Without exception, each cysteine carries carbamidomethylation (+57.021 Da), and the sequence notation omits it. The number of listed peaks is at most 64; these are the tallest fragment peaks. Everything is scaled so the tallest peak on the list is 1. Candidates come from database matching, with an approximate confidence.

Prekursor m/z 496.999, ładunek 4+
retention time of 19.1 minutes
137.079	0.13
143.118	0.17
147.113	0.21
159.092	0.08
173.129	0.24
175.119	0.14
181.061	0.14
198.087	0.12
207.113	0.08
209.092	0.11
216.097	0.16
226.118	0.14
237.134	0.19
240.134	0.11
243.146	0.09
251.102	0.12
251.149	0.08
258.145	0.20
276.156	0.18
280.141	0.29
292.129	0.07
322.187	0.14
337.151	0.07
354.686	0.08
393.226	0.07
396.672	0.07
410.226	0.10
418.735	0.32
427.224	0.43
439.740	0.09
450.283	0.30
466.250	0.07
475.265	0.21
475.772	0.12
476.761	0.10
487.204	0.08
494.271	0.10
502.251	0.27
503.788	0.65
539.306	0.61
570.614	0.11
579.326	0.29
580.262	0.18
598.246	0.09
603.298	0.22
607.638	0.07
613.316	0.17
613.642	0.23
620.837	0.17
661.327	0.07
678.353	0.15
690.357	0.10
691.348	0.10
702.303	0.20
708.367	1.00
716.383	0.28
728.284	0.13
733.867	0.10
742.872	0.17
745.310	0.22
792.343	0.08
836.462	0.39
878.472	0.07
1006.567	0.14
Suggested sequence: (carb)-SQNKEDYAGLKEEFRK
Confidence: 99%
Lower-ranked matches: none in contention
Formula: C85H133N25O30
Calculated monoisotopic mass: 1983.9650 Da
Bond coverage: 10 of 15
Taxon: Homo sapiens
Precursor neutral mass: 1983.967 Da
Explained peaks: 147.11 y1+, 240.13 KE-H2O internal, 243.15 NK internal, 258.15 KE internal, 292.13 YAG internal, 354.69 y5++, 410.23 y6-NH3++, 418.74 y6++, 450.28 y3+, 503.79 y8++, 539.31 y9++, 579.33 y4+, 620.84 y10++, 678.35 y11++, 690.36 y5-H2O+, 691.35 y5-NH3+, 708.37 y5+, 728.28 b6-NH3+, 733.87 y12-H2O++, 742.87 y12++, 745.31 b6+, 836.46 y6+, 1006.57 y8+

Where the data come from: The origin of the sample is Homo sapiens. Sample conditions: material: lung tissue; clinical group: lung squamous cell carcinoma tumor; method: label-free LC-MS/MS, Q Exactive, basic reversed-phase fractionation; fraction: bRPLC fraction 04. Cleavage enzyme: trypsin. MS/MS fragmentation: HCD.